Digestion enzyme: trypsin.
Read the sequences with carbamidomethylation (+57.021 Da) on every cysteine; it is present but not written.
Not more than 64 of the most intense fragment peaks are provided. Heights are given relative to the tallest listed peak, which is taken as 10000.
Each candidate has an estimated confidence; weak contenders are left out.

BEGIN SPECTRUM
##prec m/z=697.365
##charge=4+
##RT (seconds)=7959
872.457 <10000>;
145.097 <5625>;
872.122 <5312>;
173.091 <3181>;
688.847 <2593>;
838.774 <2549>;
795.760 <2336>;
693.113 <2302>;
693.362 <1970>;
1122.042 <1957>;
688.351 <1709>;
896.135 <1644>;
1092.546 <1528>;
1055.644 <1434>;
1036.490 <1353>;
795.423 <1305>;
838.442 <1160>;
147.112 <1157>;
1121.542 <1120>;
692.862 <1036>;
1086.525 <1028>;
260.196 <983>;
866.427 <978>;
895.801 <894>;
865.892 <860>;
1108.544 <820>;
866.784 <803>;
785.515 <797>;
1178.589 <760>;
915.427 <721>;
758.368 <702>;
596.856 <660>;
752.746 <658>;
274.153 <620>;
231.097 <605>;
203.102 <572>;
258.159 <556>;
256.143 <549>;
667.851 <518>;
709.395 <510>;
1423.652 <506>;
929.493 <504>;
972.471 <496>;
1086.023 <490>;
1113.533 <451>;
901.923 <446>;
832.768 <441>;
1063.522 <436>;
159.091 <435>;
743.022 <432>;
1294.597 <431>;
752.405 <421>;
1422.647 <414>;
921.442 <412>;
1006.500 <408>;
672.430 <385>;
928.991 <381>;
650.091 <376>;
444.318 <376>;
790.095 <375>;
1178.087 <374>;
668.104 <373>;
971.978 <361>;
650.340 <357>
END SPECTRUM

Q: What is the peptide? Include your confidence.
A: TATEEEIRPYFEQHGNVLEVALIK
Confidence: 0.99
Close rivals: none found

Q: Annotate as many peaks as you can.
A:
* 145.097 = a2
* 147.112 = y1
* 173.091 = b2
* 260.196 = y2
* 444.318 = y4
* 596.856 = y11(2+)
* 672.430 = y6
* 692.862 = precursor-18(4+)
* 693.113 = precursor-17(4+)
* 693.362 = precursor-17(4+) isotope
* 709.395 = y18(3+)
* 752.405 = y19(3+)
* 752.746 = y19(3+) isotope
* 785.515 = y7
* 795.423 = y20(3+)
* 795.760 = y20(3+) isotope
* 838.442 = y21(3+)
* 838.774 = y21(3+) isotope
* 872.122 = y22(3+)
* 872.457 = y22(3+) isotope
* 895.801 = y23(3+)
* 896.135 = y23(3+) isotope
* 928.991 = y16(2+)
* 929.493 = y16(2+) isotope
* 1055.644 = y10
* 1113.533 = b19-18(2+)

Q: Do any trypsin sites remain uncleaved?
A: It has none.